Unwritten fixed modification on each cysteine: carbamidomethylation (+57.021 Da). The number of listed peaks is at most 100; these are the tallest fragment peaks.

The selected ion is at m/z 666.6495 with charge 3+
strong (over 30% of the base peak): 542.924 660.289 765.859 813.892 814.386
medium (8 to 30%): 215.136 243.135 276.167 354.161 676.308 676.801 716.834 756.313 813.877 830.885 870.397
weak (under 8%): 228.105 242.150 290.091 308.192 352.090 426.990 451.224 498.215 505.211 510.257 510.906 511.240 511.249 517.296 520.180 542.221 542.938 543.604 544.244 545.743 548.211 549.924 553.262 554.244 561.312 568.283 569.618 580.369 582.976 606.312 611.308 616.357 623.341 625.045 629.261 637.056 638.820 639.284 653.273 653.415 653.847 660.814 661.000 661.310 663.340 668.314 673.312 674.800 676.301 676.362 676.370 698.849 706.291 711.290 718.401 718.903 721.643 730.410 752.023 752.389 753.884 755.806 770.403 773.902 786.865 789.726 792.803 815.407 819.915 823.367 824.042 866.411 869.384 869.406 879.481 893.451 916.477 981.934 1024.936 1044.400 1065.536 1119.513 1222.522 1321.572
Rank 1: ELEPPIPDVGEYHMDTR (good, 90%)
Formula: C87H132N22O30S
Precursor error: +3.3 ppm
Bonds covered: 7 of 16
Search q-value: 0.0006
Protein: Chromosome partition protein Smc (NEF87_004941, A0ABY6HYP9)
Organism: Candidatus Lokiarchaeum
Precursor neutral mass: 1996.927 Da
Annotated peaks: 215.136 [a(2)], 243.135 [b(2)], 276.167 [y(2)], 354.161 [b(3)-H2O], 451.224 [b(4)-H2O], 505.211 [y(4)-NH3], 542.924 [y(14)^3], 545.743 [y(9)-NH3^2], 554.244 [y(9)^2], 660.289 [y(11)^2], 716.834 [y(12)^2], 813.877 [y(14)^2], 869.406 [y(15)-H2O^2], 1222.522 [y(10)]

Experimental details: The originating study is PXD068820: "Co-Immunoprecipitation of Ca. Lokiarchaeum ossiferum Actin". The biological material was derived from Candidatus Lokiarchaeum ossiferum. The sample: material: formaldehyde-crosslinked cell lysate; treatment: IgG beads (control); extract: immunoprecipitation, on-bead digest. For digestion, trypsin was used. Data were collected on timsTOF HT.